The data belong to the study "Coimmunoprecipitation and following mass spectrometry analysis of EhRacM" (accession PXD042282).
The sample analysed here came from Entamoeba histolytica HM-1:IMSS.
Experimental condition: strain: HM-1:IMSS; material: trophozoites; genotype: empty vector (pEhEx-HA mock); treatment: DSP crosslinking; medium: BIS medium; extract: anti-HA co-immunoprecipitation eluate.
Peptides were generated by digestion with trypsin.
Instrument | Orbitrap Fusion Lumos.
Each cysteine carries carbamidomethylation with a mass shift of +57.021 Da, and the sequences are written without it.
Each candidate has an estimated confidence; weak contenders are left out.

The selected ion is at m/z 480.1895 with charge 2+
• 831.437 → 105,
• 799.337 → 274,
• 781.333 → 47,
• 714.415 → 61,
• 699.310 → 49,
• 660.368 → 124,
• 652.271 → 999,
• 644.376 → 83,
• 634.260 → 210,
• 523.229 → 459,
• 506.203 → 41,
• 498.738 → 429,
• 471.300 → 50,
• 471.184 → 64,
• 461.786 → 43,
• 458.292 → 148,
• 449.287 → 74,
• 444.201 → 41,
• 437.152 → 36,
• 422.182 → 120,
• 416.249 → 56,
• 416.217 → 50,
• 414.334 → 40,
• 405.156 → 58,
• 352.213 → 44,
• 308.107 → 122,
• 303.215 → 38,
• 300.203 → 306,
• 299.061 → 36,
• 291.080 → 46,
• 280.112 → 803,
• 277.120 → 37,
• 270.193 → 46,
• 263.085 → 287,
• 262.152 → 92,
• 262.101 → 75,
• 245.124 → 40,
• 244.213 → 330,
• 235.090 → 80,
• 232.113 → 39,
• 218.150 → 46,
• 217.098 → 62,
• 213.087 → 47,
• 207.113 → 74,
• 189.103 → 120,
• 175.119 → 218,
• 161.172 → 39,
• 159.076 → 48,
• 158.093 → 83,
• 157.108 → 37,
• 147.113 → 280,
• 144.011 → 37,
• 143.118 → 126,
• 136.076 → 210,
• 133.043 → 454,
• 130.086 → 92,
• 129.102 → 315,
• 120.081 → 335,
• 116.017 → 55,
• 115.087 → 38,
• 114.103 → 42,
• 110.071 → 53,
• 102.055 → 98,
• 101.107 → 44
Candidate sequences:
1. CFETCSR - 99%
Modifications: only the fixed ones
Mass error: +0.8 ppm
Share of listed intensity explained: 51%
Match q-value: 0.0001
Measured neutral mass: 958.364 Da
Peak labels:
175.119 → y1
262.152 → y2
422.182 → y3
523.229 → y4
652.271 → y5
799.337 → y6
308.107 → b2
437.152 → b3
157.108 → y1-H2O
158.093 → y1-NH3
245.124 → y2-NH3
405.156 → y3-NH3
506.203 → y4-NH3
634.260 → y5-H2O
781.333 → y6-H2O
133.043 → a1
280.112 → a2
471.184 → prec-H2O²⁺
277.120 → int. FE
102.055 → immonium E
120.081 → immonium F